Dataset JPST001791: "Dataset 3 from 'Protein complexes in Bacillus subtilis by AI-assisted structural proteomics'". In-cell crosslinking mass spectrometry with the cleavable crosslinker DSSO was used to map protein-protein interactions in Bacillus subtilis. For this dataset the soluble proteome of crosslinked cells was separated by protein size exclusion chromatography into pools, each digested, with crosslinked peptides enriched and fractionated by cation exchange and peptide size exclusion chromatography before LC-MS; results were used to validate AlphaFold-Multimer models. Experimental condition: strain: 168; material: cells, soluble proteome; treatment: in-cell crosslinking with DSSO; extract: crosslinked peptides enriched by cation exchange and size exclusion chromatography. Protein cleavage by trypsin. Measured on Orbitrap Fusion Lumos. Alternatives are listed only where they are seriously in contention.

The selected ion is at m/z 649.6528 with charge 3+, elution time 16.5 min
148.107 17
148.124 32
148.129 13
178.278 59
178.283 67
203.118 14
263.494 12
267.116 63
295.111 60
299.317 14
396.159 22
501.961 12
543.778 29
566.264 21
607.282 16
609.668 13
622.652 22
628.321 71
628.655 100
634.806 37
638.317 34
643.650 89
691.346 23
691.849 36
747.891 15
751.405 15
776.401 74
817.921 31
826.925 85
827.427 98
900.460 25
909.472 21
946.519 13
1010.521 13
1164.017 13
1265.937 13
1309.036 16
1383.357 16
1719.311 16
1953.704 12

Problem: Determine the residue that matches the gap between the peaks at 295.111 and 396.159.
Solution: With a residue mass of 101.048, threonine (T) matches the gap of 101.048.

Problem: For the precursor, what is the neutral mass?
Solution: It is 1945.937 Da, since (m/z − 1.00728) × 3 gives that value.

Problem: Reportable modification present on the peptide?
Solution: Yes. To be listed: oxidation on M1 and oxidation on M15.

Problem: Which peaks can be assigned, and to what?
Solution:
267.116  a2
295.111  b2
396.159  b3
566.264  b5
628.321  p-CH4SO+++
628.655  p-CH4SO+++ iso1
634.806  y11++
638.317  y5
643.650  p-H2O+++
691.346  y12++
691.849  y12++ iso1
747.891  y13++
751.405  y6
776.401  y14++
817.921  y15-H2O++
826.925  y15++
827.427  y15++ iso1
900.460  y16++
909.472  y8
946.519  y9-CH4SO
1010.521  y9

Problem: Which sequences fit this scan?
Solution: M[+15.9949]FTGIIEETGTIESM[+15.9949]KK
Posterior probability: 99%
Competing matches: none

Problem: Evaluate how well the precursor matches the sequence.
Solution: Calculated m/z: 649.6532; error: -0.6 ppm.

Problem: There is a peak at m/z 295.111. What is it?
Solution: The ion at m/z 295.111 is b2, corresponding to the first 2 residues (MF), charge 1+.